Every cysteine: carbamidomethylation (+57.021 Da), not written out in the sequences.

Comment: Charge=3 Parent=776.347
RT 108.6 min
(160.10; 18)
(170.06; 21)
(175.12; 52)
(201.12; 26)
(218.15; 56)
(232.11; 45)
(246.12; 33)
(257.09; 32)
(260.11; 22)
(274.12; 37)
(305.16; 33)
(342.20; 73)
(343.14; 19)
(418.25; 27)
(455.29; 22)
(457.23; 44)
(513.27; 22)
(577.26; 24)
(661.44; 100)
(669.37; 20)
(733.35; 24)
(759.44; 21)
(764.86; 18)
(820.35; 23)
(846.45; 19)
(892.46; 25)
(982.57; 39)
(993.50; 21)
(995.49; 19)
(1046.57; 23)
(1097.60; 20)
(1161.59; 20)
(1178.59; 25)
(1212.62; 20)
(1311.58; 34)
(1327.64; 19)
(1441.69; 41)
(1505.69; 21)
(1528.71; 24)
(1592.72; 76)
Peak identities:
- y2 +AK, 218.15
- y5 +PM[+15.9949]D, 577.26
- y7 +LR, 846.45
- y9 +SL, 1046.57
- y10 +D, 1161.59
- y13 +NDD, 1505.69
- y14 +S, 1592.72
- b2 +WS, 274.12
- y2-NH3, 201.12
- y5-CH4SO, 513.27
- y6-CH4SO, 669.37
- y9-CH4SO, 982.57
- y11-CH4SO, 1212.62
- y12-CH4SO, 1327.64
- y13-CH4SO, 1441.69
- y14-CH4SO, 1528.71
- b3-H2O, 343.14
- a2, 246.12
Rank 1: WSSTSWSNDDDSLLRPM[+15.9949]DAK
Certainty: 90%
Not ruled out: none
Elemental formula: C98H147N27O37S
Intensity explained: 43%

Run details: Sample species: Schistosoma mansoni. The sample: material: male posterior third (back end); time: adult, 45 days after mouse infection; sex: male. The digestion used trypsin.